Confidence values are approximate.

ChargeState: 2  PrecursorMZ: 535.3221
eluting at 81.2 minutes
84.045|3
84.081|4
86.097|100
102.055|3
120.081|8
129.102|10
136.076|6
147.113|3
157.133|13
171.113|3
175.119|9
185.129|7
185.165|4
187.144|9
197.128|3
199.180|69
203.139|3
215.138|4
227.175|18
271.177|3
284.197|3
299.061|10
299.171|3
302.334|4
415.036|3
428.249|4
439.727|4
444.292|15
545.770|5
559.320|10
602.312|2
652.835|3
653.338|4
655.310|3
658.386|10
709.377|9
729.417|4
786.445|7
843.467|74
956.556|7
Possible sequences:
  LLGGAVDGLVR	firm, 99%
Chemical formula: C47H84N14O14 | Theoretical neutral mass: 1068.6291 Da | Matched intensity: 70% | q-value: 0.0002 | Neutral mass: 1068.630 Da
Explained peaks: 86.097 imm L/I, 171.113 LG internal, 175.119 y1, 199.180 a2, 227.175 b2, 284.197 b3, 299.171 LGGA internal, 444.292 y4, 559.320 y5, 658.386 y6, 786.445 y8, 843.467 y9, 956.556 y10

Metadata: Proteins were digested with trypsin.